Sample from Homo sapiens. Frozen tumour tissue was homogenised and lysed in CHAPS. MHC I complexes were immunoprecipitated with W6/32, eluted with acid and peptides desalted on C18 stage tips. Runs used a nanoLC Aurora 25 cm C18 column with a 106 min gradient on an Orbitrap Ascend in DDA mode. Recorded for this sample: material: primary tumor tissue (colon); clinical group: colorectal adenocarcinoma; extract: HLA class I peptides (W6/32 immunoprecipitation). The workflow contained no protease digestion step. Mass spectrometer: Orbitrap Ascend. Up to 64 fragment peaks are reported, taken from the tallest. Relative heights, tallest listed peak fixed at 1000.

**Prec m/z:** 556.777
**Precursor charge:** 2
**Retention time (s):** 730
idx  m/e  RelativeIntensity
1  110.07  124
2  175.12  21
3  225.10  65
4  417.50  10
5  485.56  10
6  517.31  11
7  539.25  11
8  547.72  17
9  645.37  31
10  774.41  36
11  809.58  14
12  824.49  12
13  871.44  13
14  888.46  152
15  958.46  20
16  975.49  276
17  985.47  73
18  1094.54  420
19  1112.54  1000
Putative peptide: HSNEQTLQR
Conf.: confident, 99%
Modified residues: none; Molecular formula: C44H73N17O17; Calculated monoisotopic mass: 1111.5370 Da; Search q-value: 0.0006; Organism: Homo sapiens; Neutral mass: 1111.539 Da
Explained peaks: {"imm. H": 110.07, "y1": 175.12, "b2": 225.10, "y4": 517.31, "y5": 645.37, "y6": 774.41, "y7-NH3": 871.44, "y7": 888.46, "y8-NH3": 958.46, "y8": 975.49, "precursor": 1112.54}